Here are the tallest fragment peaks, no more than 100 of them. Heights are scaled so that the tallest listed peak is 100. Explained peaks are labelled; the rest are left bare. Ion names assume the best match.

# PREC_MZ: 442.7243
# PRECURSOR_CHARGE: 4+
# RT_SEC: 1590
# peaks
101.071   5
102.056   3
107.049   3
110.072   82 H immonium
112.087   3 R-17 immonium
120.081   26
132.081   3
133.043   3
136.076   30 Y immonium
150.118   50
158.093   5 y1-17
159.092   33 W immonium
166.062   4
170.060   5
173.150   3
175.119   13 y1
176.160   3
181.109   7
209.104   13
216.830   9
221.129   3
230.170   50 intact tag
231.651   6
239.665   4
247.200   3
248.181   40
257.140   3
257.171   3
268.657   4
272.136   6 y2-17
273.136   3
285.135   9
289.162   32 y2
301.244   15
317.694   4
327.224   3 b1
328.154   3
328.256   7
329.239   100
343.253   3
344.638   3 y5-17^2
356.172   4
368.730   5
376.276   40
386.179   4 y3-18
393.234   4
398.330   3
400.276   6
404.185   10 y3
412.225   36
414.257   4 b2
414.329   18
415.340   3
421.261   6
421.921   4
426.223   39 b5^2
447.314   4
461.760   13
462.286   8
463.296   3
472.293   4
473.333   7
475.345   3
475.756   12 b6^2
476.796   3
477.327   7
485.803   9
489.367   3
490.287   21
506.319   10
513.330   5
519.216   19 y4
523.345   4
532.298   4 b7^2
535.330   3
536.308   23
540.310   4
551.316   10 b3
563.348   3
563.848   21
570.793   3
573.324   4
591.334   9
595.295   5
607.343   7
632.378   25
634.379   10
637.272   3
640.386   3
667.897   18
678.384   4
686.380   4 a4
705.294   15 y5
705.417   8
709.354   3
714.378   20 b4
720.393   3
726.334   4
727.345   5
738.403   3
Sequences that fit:
* (+229.16)-PSHYHVLWDDNR, 0.99
Elemental formula: C77[13C]4H115N22[15N]O22
Explained intensity: 35%
Cleavages seen: 11 of 11
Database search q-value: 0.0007
Observed mass: 1766.868 Da

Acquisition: The sample was obtained from Rattus norvegicus. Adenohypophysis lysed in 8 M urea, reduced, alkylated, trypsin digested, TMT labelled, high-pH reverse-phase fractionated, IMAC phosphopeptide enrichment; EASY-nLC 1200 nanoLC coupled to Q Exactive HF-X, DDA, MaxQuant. Protease: trypsin. These are HCD spectra.